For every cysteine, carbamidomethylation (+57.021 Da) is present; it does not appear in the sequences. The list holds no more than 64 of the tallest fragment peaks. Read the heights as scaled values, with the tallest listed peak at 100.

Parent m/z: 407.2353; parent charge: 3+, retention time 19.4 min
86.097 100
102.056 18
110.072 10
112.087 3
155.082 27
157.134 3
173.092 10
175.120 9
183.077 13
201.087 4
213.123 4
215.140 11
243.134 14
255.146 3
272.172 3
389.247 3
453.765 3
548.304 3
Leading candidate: EALELVHRPR (confidence 0.99)
Formula: C53H90N18O15
Monoisotopic mass: 1218.6833 Da
Bonds covered: 5 of 9
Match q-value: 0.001
Neutral mass: 1218.684 Da
Stretches of unproven order: E1-A2, L5-R8
Peak labels: [(86.097, "imm(L/I)"), (102.056, "a1"), (243.134, "int. LE"), (183.077, "b2-H2O"), (215.140, "int. LE-CO"), (110.072, "imm(H)"), (173.092, "a2"), (175.120, "y1"), (201.087, "b2"), (389.247, "y6²⁺"), (272.172, "y2"), (453.765, "y7²⁺"), (548.304, "y4-NH3"), (255.146, "y2-NH3"), (112.087, "imm(R-NH3)")]

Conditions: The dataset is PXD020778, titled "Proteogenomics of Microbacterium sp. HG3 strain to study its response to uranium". The specimen is from Microbacterium sp. Conditions of this sample: strain: HG3. Proteolysis: trypsin. The instrument in this experiment was Q Exactive HF.